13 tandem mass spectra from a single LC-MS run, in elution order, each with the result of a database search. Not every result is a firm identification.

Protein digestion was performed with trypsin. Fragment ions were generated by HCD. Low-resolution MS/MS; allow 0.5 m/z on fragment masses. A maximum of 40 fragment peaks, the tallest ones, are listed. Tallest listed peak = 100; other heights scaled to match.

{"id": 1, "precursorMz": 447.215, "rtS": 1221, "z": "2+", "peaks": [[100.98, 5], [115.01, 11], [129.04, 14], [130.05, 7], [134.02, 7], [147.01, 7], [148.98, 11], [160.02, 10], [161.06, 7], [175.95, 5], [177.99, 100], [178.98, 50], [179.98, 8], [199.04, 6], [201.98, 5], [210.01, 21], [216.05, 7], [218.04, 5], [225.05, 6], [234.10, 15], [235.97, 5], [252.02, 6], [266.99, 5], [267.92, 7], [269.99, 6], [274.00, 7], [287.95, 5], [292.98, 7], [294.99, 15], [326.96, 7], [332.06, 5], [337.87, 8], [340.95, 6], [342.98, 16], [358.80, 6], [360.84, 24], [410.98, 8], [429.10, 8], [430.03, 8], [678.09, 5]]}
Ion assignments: y1-H2O 129.04, y1 147.01, b2-NH3 199.04, y2 234.10
Putative peptide: TNSDELSK
How sure: low
Other possibilities: none close

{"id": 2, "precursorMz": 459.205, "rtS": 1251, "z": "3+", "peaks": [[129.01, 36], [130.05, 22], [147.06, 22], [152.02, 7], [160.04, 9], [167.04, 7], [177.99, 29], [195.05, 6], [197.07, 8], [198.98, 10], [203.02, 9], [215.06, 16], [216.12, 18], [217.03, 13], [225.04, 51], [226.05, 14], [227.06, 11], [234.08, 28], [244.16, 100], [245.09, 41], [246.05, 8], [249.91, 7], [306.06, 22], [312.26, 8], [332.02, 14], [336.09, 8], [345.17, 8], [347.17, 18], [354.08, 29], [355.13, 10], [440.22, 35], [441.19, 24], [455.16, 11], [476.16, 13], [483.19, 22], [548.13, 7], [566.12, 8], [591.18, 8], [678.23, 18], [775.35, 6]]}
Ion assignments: y1-H2O 129.01, y1 147.06, b3++ 177.99, a2 197.07, y2-H2O 216.12, b2 225.04, y2 234.08, b3-H2O 336.09, y3 347.17, b3 354.08, a4 455.16, y4 476.16, b4 483.19, b5-H2O 566.12, y5 591.18, y6 678.23, y7-NH3 775.35
Putative peptide: HSEETNSDELSK
How sure: very high
Other possibilities: none close
Backbone bonds with an ion: 9 of 11
Cleavage: one end was not made by the enzyme

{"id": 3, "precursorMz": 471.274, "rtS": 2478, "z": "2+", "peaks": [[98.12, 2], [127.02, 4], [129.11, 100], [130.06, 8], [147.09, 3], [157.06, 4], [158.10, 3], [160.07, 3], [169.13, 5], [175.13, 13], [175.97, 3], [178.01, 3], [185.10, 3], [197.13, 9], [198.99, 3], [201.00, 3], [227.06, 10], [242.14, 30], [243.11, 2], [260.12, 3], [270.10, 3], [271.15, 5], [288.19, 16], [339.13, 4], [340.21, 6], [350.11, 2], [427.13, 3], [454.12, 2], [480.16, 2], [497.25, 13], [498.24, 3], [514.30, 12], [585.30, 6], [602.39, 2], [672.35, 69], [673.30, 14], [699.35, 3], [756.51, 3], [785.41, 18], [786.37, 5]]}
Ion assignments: a1 129.11, y1 175.13, a2 242.14, y2-NH3 271.15, y2 288.19, b3-H2O 339.13, y4-NH3 or a5 497.25, y4 514.30, y5 585.30, y6 672.35, y6 iso1 673.30, y7 785.41, y7 iso1 786.37
Putative peptide: (cam)-VISAPELR
How sure: high
Other possibilities: none close
Backbone bonds with an ion: 6 of 7

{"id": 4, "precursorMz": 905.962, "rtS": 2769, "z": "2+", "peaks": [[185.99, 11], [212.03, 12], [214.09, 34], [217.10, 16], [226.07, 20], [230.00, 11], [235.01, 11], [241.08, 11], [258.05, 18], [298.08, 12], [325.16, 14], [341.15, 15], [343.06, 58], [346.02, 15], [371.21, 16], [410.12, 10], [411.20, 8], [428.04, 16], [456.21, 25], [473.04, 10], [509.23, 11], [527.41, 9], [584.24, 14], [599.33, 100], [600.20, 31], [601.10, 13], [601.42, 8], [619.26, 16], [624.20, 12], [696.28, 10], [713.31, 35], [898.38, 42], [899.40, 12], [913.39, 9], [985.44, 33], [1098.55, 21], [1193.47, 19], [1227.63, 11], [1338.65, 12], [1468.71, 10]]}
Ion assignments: a2 185.99, b2 214.09, y2-NH3 258.05, b3-H2O 325.16, b3 343.06, b4 456.21, b5 584.24, y5 599.33, y5 iso1 600.20, b6-NH3 696.28, b6 713.31, y8 898.38, y8 iso1 899.40, b8 913.39, y9 985.44, y10 1098.55, y11 1227.63, y12-NH3 1338.65, y13 1468.71
Putative peptide: (cam)-VGELQELSPSDPQVQK
How sure: moderate
Other possibilities: none close

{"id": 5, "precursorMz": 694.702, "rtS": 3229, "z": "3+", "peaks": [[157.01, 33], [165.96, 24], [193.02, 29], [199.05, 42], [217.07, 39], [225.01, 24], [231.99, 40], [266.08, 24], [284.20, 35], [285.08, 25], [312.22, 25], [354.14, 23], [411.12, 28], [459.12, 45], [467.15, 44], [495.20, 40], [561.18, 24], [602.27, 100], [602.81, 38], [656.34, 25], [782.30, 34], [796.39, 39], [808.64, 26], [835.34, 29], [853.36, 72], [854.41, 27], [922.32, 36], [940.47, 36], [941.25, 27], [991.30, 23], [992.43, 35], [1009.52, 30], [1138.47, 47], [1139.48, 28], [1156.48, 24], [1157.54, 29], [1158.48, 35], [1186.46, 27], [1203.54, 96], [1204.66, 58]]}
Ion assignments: y1-H2O 157.01, b2 199.05, y2 231.99, a3 284.20, b3 312.22, b4 411.12, y5 602.27, y6 796.39, y19++ 991.30, y8 992.43, y11 1203.54, y11 iso1 1204.66
Putative peptide: TPIVGQPSVPGGPVH(cam)LC(cam)PGR
How sure: very low
Other possibilities: none close

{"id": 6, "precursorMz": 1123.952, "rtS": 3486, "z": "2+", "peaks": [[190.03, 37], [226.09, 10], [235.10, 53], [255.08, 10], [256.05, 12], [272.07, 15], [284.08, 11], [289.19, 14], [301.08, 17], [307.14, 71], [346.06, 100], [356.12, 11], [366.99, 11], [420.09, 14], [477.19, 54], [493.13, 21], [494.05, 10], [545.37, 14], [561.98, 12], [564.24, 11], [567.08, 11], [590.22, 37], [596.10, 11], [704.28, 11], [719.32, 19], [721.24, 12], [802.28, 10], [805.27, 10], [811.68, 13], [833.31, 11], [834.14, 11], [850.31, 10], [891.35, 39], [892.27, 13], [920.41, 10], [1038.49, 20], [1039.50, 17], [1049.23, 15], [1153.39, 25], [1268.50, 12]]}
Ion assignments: a1 190.03, y2 307.14, b2 346.06, y3 420.09, y4 477.19, b3 493.13, y5 590.22, b5-NH3 704.28, y6 719.32, b5 721.24, b6-NH3 833.31, b6 850.31, y8 891.35, y8 iso1 892.27, y9 1038.49, y10 1153.39, y11 1268.50
Putative peptide: (cam)-C(cam)QFNNEEDDFGDEIGIC(cam)K
How sure: moderate
Other possibilities: none close

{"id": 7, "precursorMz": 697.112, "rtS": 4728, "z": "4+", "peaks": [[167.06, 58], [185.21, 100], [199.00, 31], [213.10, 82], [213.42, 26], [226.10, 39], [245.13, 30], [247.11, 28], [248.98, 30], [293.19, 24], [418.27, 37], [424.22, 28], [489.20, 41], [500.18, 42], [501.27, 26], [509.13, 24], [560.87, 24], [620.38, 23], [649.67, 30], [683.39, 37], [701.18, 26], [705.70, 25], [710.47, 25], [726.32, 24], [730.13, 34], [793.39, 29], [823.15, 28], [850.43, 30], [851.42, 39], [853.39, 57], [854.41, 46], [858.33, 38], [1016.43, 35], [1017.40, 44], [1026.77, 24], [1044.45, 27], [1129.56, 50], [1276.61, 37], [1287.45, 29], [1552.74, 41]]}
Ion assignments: a2 185.21, b2 213.10, y4++ 245.13, y4 489.20, y8++ 509.13, y5 683.39, y7 853.39, y13++ 858.33, y8 1016.43, y17++ 1044.45, y9 1129.56, y10 1276.61, y22++ 1287.45, y12 1552.74
Putative peptide: VLVSGLEPSTSYEFFLYGLH(cam)EGKR
How sure: low
Other possibilities: none close

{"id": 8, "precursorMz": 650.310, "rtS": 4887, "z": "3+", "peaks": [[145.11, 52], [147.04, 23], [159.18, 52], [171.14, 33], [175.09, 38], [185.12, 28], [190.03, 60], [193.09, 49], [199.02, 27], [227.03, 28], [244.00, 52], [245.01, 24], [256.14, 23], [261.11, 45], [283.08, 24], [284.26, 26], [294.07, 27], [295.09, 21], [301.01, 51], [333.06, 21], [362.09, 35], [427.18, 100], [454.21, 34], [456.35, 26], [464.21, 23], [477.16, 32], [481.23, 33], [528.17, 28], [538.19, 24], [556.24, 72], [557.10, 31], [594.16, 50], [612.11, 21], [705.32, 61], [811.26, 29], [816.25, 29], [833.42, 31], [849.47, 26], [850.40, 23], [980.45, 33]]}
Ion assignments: a1 145.11, y1 147.04, y2 261.11, b2-H2O 283.08, b2 301.01, y3 362.09, y4 477.16, y9-H2O++ 538.19, b5 or y10++ 612.11, y6 705.32, y7 833.42, y8 980.45
Putative peptide: (cam)-DQPTIDEIFQDLDTNK
How sure: low
Other possibilities: D(cam)QPTIDEIFQDLDTNK (very low)
Too few site-determining ions to place the modification firmly.

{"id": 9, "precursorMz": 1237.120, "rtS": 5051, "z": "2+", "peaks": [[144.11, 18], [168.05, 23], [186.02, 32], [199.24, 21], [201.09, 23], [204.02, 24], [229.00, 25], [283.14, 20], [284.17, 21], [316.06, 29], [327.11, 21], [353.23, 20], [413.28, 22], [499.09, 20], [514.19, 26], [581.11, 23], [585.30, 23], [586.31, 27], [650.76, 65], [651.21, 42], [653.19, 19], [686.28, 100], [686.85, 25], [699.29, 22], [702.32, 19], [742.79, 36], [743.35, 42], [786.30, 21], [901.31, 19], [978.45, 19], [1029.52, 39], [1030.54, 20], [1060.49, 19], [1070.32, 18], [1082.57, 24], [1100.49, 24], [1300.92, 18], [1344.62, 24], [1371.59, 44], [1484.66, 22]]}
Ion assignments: b4 327.11, b7 586.31, b8 699.29, y8-H2O 743.35, b9 786.30, b10 901.31, b12 1029.52, b12 iso1 1030.54, b13 1100.49, b16 1371.59, b17 1484.66
Putative peptide: TGPAASTLSDGAAAEALVESSEVAVIG
How sure: high
Other possibilities: none close
Backbone bonds with an ion: 9 of 26
Cleavage: one end was not made by the enzyme

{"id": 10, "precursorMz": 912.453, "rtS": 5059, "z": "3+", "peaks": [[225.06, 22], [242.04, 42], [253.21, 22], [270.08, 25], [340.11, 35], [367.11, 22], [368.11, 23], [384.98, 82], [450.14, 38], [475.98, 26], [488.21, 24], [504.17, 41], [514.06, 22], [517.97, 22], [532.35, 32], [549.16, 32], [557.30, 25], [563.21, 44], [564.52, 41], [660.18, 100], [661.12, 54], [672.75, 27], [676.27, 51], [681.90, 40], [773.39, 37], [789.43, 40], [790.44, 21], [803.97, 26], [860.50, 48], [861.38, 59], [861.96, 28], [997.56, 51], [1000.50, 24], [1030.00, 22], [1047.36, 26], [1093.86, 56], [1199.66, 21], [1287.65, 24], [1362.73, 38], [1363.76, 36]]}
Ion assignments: a2 242.04, b2 270.08, b3-H2O 367.11, b3-NH3 368.11, b3 384.98, y4 450.14, y13+++ 488.21, b4-H2O 514.06, b4 532.35, y5 563.21, b5 660.18, b5 iso1 661.12, y12-H2O++ 672.75, y6 676.27, y12++ 681.90, b6 773.39, y7 789.43, y7 iso1 790.44, y8 860.50, y9 997.56, y11 1199.66, y12 1362.73, y12 iso1 1363.76
Putative peptide: D(cam)PDFQILEDGSVYTTHAILLSSEK
How sure: very low
Other possibilities: (cam)-DPDFQILEDGSVYTTHAILLSSEK (very low)
Too few site-determining ions to place the modification firmly.

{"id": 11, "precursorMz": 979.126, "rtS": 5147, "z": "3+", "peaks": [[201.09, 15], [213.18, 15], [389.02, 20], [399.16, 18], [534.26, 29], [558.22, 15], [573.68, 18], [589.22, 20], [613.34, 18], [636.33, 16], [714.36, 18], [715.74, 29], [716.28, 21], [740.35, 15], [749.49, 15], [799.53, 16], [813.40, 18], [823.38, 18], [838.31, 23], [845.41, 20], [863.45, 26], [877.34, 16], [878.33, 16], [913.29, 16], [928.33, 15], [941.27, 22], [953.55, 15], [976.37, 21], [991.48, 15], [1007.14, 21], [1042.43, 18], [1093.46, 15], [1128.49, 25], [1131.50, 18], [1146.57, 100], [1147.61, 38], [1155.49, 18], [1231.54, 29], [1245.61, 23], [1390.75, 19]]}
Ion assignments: b2 201.09, y5 534.26, y10++ 573.68, b13++ 715.74, y8-H2O 845.41, y8 863.45, b9 941.27, b10 1042.43, y10-H2O 1128.49, y10 1146.57, y10 iso1 1147.61, b11 1155.49, y11 1245.61
Putative peptide: AEGN(deam)GNM(ox)HITLC(cam)DFIVPWDTLSATQK
How sure: moderate
Other possibilities: AEGNGN(deam)M(ox)HITLC(cam)DFIVPWDTLSATQK (very low)
Too few site-determining ions to place the modification firmly.

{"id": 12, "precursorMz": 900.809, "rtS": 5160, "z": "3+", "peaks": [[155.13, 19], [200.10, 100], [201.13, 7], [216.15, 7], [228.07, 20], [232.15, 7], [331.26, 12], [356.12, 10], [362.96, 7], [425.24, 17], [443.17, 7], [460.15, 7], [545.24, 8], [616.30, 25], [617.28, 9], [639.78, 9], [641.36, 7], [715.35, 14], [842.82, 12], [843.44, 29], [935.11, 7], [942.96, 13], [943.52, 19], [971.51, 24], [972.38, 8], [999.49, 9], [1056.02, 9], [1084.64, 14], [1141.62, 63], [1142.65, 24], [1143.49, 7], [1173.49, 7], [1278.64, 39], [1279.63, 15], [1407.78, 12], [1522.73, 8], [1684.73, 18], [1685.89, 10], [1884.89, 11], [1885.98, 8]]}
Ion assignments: a2 200.10, b2 228.07, y2 232.15, y3 331.26, b3 356.12, b4-H2O 425.24, y4 460.15, y6 616.30, y6 iso1 617.28, y12++ 639.78, y7 715.35, y15++ 842.82, y8 843.44, y17++ 942.96, y9 971.51, y9 iso1 972.38, y18++ or b9-NH3 999.49, y19++ 1056.02, y10 1084.64, y11 1141.62, y11 iso1 1142.65, y21++ 1173.49, y12 1278.64, y12 iso1 1279.63, y13 1407.78, y15 1684.73, y15 iso1 1685.89, y17 1884.89, y17 iso1 1885.98
Putative peptide: (cam)-GIQSFLLSIYNEHGIQQVGVEVGR
How sure: moderate
Other possibilities: none close

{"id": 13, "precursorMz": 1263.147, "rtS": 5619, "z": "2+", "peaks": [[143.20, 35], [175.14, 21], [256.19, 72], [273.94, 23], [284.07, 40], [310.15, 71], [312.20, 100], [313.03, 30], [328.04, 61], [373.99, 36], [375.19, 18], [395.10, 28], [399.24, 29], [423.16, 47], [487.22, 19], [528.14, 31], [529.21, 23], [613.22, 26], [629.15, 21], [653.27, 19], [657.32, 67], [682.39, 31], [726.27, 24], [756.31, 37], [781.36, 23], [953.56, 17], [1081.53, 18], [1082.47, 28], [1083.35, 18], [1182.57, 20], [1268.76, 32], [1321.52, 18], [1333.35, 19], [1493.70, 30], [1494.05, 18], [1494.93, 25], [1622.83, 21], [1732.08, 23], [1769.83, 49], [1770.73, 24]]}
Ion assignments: a1 143.20, y1 175.14, a2 256.19, b2 284.07, y2 312.20, b3 399.24, b4 528.14, y5 613.22, a5 629.15, b5 657.32, y6 726.27, b6 756.31, y11 1321.52, y13 1493.70, y14 1622.83, y15 1769.83, y15 iso1 1770.73
Putative peptide: (cam)-ILDEEVFEGDIQQLLLVSDHR
How sure: moderate
Other possibilities: none close